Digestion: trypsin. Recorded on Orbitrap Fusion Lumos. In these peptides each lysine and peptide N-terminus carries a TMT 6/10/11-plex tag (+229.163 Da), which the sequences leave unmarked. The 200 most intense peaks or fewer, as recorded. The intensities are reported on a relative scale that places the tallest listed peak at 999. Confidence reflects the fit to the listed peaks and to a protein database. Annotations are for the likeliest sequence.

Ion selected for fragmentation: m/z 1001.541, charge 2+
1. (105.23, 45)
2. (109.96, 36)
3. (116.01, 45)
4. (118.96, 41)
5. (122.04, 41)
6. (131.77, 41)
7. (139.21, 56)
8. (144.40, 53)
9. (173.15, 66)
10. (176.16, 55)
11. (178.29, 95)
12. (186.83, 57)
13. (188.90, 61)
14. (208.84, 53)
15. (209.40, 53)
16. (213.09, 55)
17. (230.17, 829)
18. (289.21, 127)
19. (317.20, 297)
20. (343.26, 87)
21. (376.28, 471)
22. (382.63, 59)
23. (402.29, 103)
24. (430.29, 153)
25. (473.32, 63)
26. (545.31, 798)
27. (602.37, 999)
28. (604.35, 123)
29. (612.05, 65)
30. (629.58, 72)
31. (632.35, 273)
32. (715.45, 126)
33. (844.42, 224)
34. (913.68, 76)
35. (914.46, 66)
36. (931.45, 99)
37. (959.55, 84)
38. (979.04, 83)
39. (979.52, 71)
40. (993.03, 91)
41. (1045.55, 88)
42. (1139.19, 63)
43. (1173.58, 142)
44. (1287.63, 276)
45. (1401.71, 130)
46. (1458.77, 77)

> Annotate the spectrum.
376.28 y1, 602.37 y3, 715.45 y4, 317.20 b1, 430.29 b2, 545.31 b3, 632.35 b4, 844.42 b6, 931.45 b7, 1173.58 b9, 1287.63 b10, 289.21 a1, 402.29 a2, 604.35 a4, 993.03 parent-NH3(2+), 213.09 internal PD, 230.17 tag ion

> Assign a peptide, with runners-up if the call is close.
- SIDSPDSLENIPEK, probability 99%

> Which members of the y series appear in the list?
y1, y3 and y4.

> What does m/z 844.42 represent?
That peak, m/z 844.42, is b6: the first 6 residues (SIDSPD), charge 1+.

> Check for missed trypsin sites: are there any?
None present.